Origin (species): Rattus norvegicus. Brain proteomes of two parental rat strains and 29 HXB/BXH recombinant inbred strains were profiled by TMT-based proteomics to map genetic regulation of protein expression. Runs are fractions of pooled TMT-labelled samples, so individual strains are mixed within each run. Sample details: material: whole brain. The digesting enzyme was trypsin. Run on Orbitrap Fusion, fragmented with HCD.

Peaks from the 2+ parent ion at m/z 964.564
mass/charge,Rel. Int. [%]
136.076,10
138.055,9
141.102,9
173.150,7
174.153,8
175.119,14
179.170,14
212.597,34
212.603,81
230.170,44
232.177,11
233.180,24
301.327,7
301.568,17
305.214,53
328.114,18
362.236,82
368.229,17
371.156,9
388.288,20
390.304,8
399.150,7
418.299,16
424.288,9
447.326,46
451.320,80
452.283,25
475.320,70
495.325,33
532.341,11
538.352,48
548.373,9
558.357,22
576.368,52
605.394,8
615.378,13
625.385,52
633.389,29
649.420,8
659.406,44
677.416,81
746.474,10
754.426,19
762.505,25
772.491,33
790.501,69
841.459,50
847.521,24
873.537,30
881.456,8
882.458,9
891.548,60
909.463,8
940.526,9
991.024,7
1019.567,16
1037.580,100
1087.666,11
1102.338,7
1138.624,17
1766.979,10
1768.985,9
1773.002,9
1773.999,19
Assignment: [TMTpro]-GLTTLTPVSESSK[TMTpro] (99%)
Modifications: a TMTpro tag on the N-terminus and a TMTpro tag on K13; Theoretical neutral mass: 1927.1123 Da; Share of listed intensity explained: 63%; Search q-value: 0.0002; Protein: Sodium- and chloride-dependent creatine transporter 1 (Slc6a8, P28570); Residues: 615-627
Explained peaks:
cleaved tag	305.214
b(1)	362.236
a(2)	447.326
y(1)	451.320
b(2)	475.320
y(2)	538.352
a(3)	548.373
b(3)-H2O	558.357
b(3)	576.368
y(3)	625.385
a(4)	649.420
b(4)-H2O	659.406
b(4)	677.416
y(4)	754.426
a(5)	762.505
b(5)-H2O	772.491
b(5)	790.501
y(5)	841.459
b(6)-H2O	873.537
b(6)	891.548
y(6)	940.526
y(7)-H2O	1019.567
y(7)	1037.580
b(8)	1087.666
y(8)	1138.624